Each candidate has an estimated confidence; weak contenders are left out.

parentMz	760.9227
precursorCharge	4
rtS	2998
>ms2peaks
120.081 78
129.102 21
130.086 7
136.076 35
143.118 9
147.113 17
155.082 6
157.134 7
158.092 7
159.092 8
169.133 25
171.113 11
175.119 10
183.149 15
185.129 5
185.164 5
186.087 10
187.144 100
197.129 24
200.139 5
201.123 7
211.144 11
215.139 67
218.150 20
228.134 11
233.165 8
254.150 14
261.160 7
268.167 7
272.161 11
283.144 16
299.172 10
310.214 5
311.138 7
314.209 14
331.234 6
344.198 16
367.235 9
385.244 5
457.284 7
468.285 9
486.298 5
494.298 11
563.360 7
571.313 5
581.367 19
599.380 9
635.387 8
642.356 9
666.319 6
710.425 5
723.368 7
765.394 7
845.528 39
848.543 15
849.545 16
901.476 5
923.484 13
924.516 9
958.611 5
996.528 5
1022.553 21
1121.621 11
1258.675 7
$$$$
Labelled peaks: 120.081 Imm-F | 129.102 y1-H2O+ | 130.086 y1-NH3+ | 136.076 Imm-Y | 143.118 internal-VA-CO | 147.113 y1+ | 157.134 internal-AL-CO | 158.092 internal-NA-CO | 171.113 internal-VA | 183.149 internal-LP-CO | 185.129 internal-AL | 186.087 internal-NA | 187.144 a2+ | 197.129 b2-H2O+ | 200.139 y2-H2O+ | 201.123 y2-NH3+ | 211.144 internal-LP | 215.139 b2+ | 218.150 y2+ | 228.134 internal-LN | 233.165 internal-FL-CO | 254.150 internal-VAT-H2O | 261.160 internal-FL | 272.161 internal-VAT | 299.172 internal-LNA | 310.214 internal-LPV | 314.209 b3+ | 331.234 y3+ | 344.198 internal-PVF | 367.235 b4-H2O+ | 385.244 b4+ | 457.284 internal-LPVF | 468.285 b5-H2O+ | 486.298 b5+ | 494.298 y4+ | 581.367 b6-H2O+ | 599.380 b6+ | 723.368 y6+ | 923.484 y8+ | 1022.553 y9+ | 1121.621 y10+ | 1258.675 y11+
Top hit: TLVATLPVFLNALTGN(deam)GVHVVTVNDYLAK
Est. probability: 0.80
Also possible: TLVATLPVFLN(deam)ALTGNGVHVVTVNDYLAK (confidence 0.05)

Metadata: The proteins underwent trypsin digestion. The peptide ions were fragmented by HCD; the mass spectrometer was Q Exactive HF.